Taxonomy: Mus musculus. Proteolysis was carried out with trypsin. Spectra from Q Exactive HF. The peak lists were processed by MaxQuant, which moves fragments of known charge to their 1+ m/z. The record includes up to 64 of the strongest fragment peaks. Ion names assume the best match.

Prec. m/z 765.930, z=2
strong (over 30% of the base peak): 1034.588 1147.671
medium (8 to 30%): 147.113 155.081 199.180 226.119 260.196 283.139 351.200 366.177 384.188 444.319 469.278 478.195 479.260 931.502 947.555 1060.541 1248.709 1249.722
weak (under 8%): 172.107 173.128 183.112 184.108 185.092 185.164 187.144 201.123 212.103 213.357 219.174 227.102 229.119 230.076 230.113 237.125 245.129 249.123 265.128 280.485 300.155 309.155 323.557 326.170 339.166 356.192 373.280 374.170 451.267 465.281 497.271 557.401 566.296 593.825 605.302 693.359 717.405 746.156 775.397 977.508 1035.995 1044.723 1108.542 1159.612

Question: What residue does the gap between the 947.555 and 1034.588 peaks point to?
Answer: The gap amounts to 87.033; the matching residue is serine (S) at residue mass 87.032.

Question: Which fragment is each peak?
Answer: 147.113 = y1 +K | 260.196 = y2 +L | 373.280 = y3 +L | 444.319 = y4 +A | 557.401 = y5 +I | 947.555 = y8 +FQD | 1034.588 = y9 +S | 1147.671 = y10 +L | 1248.709 = y11 +T | 155.081 = b2 +GP | 283.139 = b3 +Q | 384.188 = b4 +T | 497.271 = b5 +L | 265.128 = b3-H2O | 366.177 = b4-H2O | 479.260 = b5-H2O | 566.296 = b6-H2O | 356.192 = a4 | 469.278 = a5 | 173.128 = internal-LS-CO | 183.112 = internal-LS-H2O | 201.123 = internal-LS | 212.103 = internal-QT-H2O | 226.119 = internal-PQ | 229.119 = internal-DI | 230.113 = internal-QT | 300.155 = internal-DIA | 478.195 = internal-SFQD | 1249.722 = y11 iso1

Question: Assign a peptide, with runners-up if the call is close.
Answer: GPQTLSFQDIALLK [0.99]

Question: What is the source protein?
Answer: ATP-dependent RNA helicase DHX29 (Dhx29, Q6PGC1), residues 1200 to 1213.